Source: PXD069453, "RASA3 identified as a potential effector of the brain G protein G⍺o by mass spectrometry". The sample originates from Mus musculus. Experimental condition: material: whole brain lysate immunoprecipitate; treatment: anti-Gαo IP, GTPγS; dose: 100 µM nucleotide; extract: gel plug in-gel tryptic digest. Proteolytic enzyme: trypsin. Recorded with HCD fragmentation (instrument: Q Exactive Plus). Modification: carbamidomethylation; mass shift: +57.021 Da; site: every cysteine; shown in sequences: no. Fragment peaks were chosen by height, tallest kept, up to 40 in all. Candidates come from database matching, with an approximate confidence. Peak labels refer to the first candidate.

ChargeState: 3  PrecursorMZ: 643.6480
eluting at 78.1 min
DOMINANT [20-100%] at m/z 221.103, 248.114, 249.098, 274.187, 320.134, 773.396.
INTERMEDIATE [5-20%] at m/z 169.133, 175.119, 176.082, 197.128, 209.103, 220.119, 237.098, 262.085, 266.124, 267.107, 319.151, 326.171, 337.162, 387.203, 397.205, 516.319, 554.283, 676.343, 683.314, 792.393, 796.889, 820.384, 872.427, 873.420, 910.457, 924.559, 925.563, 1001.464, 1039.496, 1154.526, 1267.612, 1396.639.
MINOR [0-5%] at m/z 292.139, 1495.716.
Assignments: 773.396 [y6] | 249.098 [b2-17] | 274.187 [y2] | 248.114 [b2-18] | 320.134 [b3-17] | 266.124 [b2] | 337.162 [b3] | 1154.526 [y9] | 326.171 [int PVE] | 910.457 [y7] | 175.119 [y1] | 796.889 [y13^2] | 169.133 [int PV-28] | 197.128 [int PV] | 319.151 [b3-18] | 1039.496 [y8] | 676.343 [y5] | 267.107 [int EH] | 872.427 [b8-18] | 1396.639 [y11] | 554.283 [int PVEID] | 1267.612 [y10] | 1001.464 [b9-18] | 387.203 [y6^2] | 209.103 [int HA] | 397.205 [int APVE] | 516.319 [y4] | 1495.716 [y12]
Leading candidate: QHAPVEIDEHPCIEVR
Reliability: secure
Precursor mass error: +0.6 ppm; Matched intensity: 79%; Bond coverage: 13 of 15; Source protein: Ankyrin-2 (Ank2, Q8C8R3); Location: 1571-1586; Species: Mus musculus; Observed mass: 1927.922 Da; Order not fixed by the main ion series: Q1-H2, I13-E14